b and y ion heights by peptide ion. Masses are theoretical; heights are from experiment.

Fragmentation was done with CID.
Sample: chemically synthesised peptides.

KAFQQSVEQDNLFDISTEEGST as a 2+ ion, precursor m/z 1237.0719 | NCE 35
[393.162,3] = y(4)
[475.266,2] = b(4)
[522.204,5] = y(5)
[603.325,6] = b(5)
[623.252,9] = y(6)
[638.302,2] = b(11)++
[690.357,5] = b(6)
[694.844,2] = b(12)++
[710.284,31] = y(7)
[768.378,2] = b(13)++
[789.425,35] = b(7)
[823.368,17] = y(8)
[825.892,3] = b(14)++
[882.434,7] = b(15)++
[918.468,28] = b(8)
[925.950,2] = b(16)++
[938.395,14] = y(9)
[976.473,5] = b(17)++
[1040.995,11] = b(18)++
[1046.526,25] = b(9)
[1085.463,24] = y(10)
[1105.516,25] = b(19)++
[1134.027,9] = b(20)++
[1161.553,33] = b(10)
[1177.543,34] = b(21)++
[1198.547,11] = y(11)
[1275.596,16] = b(11)
[1312.590,7] = y(12)
[1388.680,55] = b(12)
[1427.617,5] = y(13)
[1535.749,60] = b(13)
[1555.676,11] = y(14)
[1650.776,31] = b(14)
[1684.718,16] = y(15)
[1763.860,100] = b(15)
[1783.787,3] = y(16)
[1850.892,17] = b(16)
[1870.819,3] = y(17)
[1951.940,8] = b(17)
[1998.877,2] = y(18)

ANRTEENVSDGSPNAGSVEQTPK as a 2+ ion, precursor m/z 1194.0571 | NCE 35
[473.272,2] = y(4)
[572.279,3] = b(5)
[602.314,3] = y(5)
[701.383,8] = y(6)
[788.415,2] = y(7)
[800.353,2] = b(16)++
[815.364,4] = b(7)
[845.436,4] = y(8)
[908.421,2] = y(18)++
[914.433,11] = b(8)
[916.473,7] = y(9)
[957.925,2] = b(19)++
[1001.465,4] = b(9)
[1072.478,2] = b(21)++
[1101.517,2] = y(21)++
[1116.492,100] = b(10)
[1127.569,16] = y(11)
[1158.539,3] = y(22)++
[1173.513,6] = b(11)
[1214.601,3] = y(12)
[1260.545,22] = b(12)
[1271.623,78] = y(13)
[1386.650,2] = y(14)
[1471.641,5] = b(14)
[1473.682,7] = y(15)
[1542.678,8] = b(15)
[1572.750,2] = y(16)
[1599.699,4] = b(16)
[1686.793,6] = y(17)
[1785.800,6] = b(18)
[1815.836,2] = y(18)
[1914.842,10] = b(19)

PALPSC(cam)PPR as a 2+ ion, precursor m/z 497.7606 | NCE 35
[169.097,23] = b(2)
[282.181,29] = b(3)
[357.174,6] = y(6)++
[369.224,4] = y(3)
[379.234,1] = b(4)
[413.716,26] = y(7)++
[466.266,1] = b(5)
[529.255,2] = y(4)
[616.287,3] = y(5)
[626.297,2] = b(6)
[713.340,100] = y(6)
[826.424,12] = y(7)
[897.461,2] = y(8)

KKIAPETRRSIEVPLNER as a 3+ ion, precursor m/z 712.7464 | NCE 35
[257.197,3] = b(2)
[304.162,1] = y(2)
[314.674,1] = y(5)++
[370.281,3] = b(3)
[441.318,6] = b(4)
[531.289,2] = y(4)
[540.835,9] = b(9)++
[584.352,5] = b(10)++
[606.838,8] = y(10)++
[628.341,24] = y(5)
[640.893,4] = b(11)++
[667.414,14] = b(6)
[684.889,2] = y(11)++
[705.415,22] = b(12)++
[727.410,36] = y(6)
[735.413,29] = y(12)++
[754.949,9] = b(13)++
[799.934,2] = y(13)++
[803.475,2] = b(14)++
[848.460,26] = y(14)++
[856.452,6] = y(7)
[860.017,6] = b(15)++
[883.979,25] = y(15)++
[917.039,22] = b(16)++
[924.562,5] = b(8)
[940.521,38] = y(16)++
[969.536,10] = y(8)
[981.560,100] = b(17)++
[1004.569,11] = y(17)++
[1056.568,14] = y(9)

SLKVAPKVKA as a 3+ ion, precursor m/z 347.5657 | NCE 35
[201.123,9] = b(2)
[218.150,2] = y(2)
[250.166,1] = b(5)++
[271.687,16] = y(5)++
[307.205,4] = y(6)++
[317.218,7] = y(3)
[329.218,2] = b(3)
[356.739,3] = y(7)++
[412.274,19] = b(8)++
[420.787,100] = y(8)++
[428.287,5] = b(4)
[445.313,4] = y(4)
[476.321,13] = b(9)++
[477.329,10] = y(9)++
[499.324,9] = b(5)
[542.366,11] = y(5)
[596.377,1] = b(6)
[613.403,7] = y(6)
[712.472,6] = y(7)

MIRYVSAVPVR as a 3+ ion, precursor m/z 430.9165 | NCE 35
[175.119,3] = y(1)
[186.124,12] = y(3)++
[235.658,7] = y(4)++
[245.132,2] = b(2)
[271.176,2] = y(5)++
[274.187,3] = y(2)
[314.692,7] = y(6)++
[332.186,7] = b(5)++
[364.227,3] = y(7)++
[371.240,100] = y(3)
[375.702,8] = b(6)++
[401.233,3] = b(3)
[411.221,21] = b(7)++
[460.755,30] = b(8)++
[470.309,12] = y(4)
[509.281,2] = b(9)++
[523.809,15] = y(9)++
[541.346,9] = y(5)
[564.296,1] = b(4)
[580.351,12] = y(10)++
[628.378,12] = y(6)
[663.365,8] = b(5)
[750.397,3] = b(6)
[821.434,18] = b(7)
[920.502,4] = b(8)

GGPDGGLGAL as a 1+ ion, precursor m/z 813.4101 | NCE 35
[327.130,2] = b(4)
[384.151,3] = b(5)
[430.266,5] = y(5)
[441.173,6] = b(6)
[487.287,6] = y(6)
[554.257,26] = b(7)
[602.314,4] = y(7)
[611.278,12] = b(8)
[682.315,43] = b(9)
[699.367,100] = y(8)
[756.389,3] = y(9)

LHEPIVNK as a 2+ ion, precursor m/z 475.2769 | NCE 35
[147.113,3] = y(1)
[251.150,90] = b(2)
[261.156,11] = y(2)
[345.203,1] = b(6)++
[360.224,6] = y(3)
[380.193,74] = b(3)
[402.224,1] = b(7)++
[418.735,100] = y(7)++
[570.361,76] = y(5)
[590.330,6] = b(5)
[689.398,16] = b(6)
[699.404,89] = y(6)
[803.441,10] = b(7)
[836.462,1] = y(7)

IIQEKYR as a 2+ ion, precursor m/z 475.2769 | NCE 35
[175.119,4] = y(1)
[227.175,16] = b(2)
[338.182,16] = y(2)
[355.234,10] = b(3)
[362.193,30] = y(5)++
[418.735,47] = y(6)++
[466.277,38] = y(3)
[484.277,5] = b(4)
[595.320,34] = y(4)
[612.372,2] = b(5)
[723.378,100] = y(5)
[775.435,4] = b(6)
[836.462,5] = y(6)

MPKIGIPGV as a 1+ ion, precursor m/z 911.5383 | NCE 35
[357.195,1] = b(3)
[470.280,5] = b(4)
[527.301,3] = b(5)
[555.350,1] = y(6)
[640.385,100] = b(6)
[683.445,14] = y(7)
[737.438,2] = b(7)
[794.459,3] = b(8)

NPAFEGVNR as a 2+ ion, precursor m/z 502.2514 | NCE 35
[175.119,5] = y(1)
[212.103,22] = b(2)
[283.140,18] = b(3)
[287.651,1] = y(5)++
[289.162,7] = y(2)
[361.185,2] = y(6)++
[388.230,6] = y(3)
[396.704,15] = y(7)++
[430.208,16] = b(4)
[445.252,100] = y(4)
[559.251,16] = b(5)
[574.294,43] = y(5)
[616.273,2] = b(6)
[715.341,3] = b(7)
[721.363,60] = y(6)
[792.400,20] = y(7)
[829.384,4] = b(8)

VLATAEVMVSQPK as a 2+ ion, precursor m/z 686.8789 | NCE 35
[244.166,36] = y(2)
[372.224,50] = y(3)
[456.282,14] = b(5)
[459.256,50] = y(4)
[558.325,36] = y(5)
[585.324,14] = b(6)
[637.345,21] = y(12)++
[788.433,21] = y(7)
[815.433,21] = b(8)
[914.502,64] = b(9)
[917.476,36] = y(8)
[988.513,7] = y(9)
[1001.534,93] = b(10)
[1089.561,14] = y(10)
[1129.592,100] = b(11)
[1160.598,21] = y(11)
[1226.645,21] = b(12)

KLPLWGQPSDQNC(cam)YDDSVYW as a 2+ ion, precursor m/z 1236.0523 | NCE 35
[368.160,6] = y(2)
[452.323,4] = b(4)
[554.261,4] = y(4)
[561.801,1] = b(10)++
[638.402,11] = b(5)
[669.288,2] = y(5)
[695.424,13] = b(6)
[784.315,1] = y(6)
[823.482,56] = b(7)
[844.398,1] = b(14)++
[901.912,2] = b(15)++
[920.535,3] = b(8)
[947.378,6] = y(7)
[959.425,9] = b(16)++
[1002.941,12] = b(17)++
[1007.567,7] = b(9)
[1052.476,82] = b(18)++
[1107.409,6] = y(8)
[1122.594,22] = b(10)
[1134.007,100] = b(19)++
[1221.452,2] = y(9)
[1250.653,6] = b(11)
[1349.510,7] = y(10)
[1364.696,9] = b(12)
[1464.537,2] = y(11)
[1524.726,7] = b(13)
[1551.569,1] = y(12)
[1648.622,42] = y(13)
[1687.790,9] = b(14)
[1776.681,2] = y(14)
[1802.817,7] = b(15)
[1833.702,9] = y(15)
[1917.844,6] = b(16)